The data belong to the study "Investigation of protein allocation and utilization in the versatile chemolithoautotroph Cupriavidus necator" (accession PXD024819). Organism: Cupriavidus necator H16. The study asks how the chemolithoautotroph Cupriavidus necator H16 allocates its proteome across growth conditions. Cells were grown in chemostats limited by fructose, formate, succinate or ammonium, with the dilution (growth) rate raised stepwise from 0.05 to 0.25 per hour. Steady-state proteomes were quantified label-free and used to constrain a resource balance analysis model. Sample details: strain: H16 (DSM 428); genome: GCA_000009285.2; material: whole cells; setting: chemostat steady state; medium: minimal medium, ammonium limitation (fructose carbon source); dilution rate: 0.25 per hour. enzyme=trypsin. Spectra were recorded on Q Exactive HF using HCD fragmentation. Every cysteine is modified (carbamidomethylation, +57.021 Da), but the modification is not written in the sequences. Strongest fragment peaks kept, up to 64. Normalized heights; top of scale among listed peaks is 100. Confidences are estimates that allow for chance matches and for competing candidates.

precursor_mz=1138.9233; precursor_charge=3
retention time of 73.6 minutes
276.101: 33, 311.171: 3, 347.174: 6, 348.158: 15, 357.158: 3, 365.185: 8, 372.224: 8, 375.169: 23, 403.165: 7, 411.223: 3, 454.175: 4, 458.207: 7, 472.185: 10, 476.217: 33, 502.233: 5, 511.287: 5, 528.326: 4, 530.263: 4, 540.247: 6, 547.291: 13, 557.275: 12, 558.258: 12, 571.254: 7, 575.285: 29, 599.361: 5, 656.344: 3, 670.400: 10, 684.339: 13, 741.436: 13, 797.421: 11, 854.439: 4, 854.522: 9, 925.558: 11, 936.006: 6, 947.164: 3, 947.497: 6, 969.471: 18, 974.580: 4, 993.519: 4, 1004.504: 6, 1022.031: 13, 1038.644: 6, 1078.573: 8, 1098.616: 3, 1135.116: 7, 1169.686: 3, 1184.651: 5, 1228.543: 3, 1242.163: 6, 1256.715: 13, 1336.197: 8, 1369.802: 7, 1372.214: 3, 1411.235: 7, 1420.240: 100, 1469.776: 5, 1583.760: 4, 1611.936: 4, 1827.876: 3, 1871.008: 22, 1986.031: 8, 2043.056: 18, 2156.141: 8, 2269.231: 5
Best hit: SVM(ox)QVPAGM(ox)DVLLGNGSDEIISMLALAAARPGAK
Confidence: 90%
Mods: oxidation on M3 and oxidation on M9; Formula: C145H248N40O48S3; Mass error: +3.6 ppm; Backbone bonds with an ion: 13 of 33; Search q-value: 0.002; Organism: Cupriavidus necator; Neutral mass: 3413.748 Da
Peak annotations: 372.224 (y4), 528.326 (y5), 599.361 (y6), 670.400 (y7), 741.436 (y8), 854.522 (y9), 925.558 (y10), 936.006 (y19²⁺), 1038.644 (y11), 1169.686 (y12), 1256.715 (y13), 1369.802 (y14), 1583.760 (b16-H2O), 1611.936 (y16), 1871.008 (y19)